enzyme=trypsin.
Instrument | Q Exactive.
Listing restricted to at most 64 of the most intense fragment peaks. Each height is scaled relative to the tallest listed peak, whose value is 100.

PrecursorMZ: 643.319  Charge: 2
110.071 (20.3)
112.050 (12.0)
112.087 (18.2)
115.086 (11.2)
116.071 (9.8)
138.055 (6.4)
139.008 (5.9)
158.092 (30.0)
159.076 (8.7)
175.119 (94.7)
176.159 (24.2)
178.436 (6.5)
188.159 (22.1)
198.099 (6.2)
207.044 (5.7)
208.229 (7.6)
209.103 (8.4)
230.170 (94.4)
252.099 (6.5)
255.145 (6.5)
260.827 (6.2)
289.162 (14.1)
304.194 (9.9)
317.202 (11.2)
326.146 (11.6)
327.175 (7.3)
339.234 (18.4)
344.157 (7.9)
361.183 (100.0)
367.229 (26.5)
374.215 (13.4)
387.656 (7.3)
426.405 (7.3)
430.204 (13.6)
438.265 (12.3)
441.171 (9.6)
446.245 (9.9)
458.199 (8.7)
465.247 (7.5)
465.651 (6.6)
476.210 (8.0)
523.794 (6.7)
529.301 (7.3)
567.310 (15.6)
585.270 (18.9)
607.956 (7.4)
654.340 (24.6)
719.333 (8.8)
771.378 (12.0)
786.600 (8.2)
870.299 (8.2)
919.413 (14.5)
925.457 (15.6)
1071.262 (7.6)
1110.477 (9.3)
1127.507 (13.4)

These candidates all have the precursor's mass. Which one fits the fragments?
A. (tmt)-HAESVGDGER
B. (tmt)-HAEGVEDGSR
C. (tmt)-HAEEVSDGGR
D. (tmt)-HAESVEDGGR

A = (tmt)-HAESVGDGER.

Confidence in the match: secure
Labelled peaks: 110.071 imm. H; 112.087 imm. R-NH3; 158.092 y1-NH3; 175.119 y1; 230.170 cleaved tag; 339.234 a1; 344.157 y3-NH3; 361.183 y3; 367.229 b1; 438.265 b2; 458.199 y4-H2O; 476.210 y4; 567.310 b3; 654.340 b4; 719.333 y7; 919.413 y9; 925.457 b7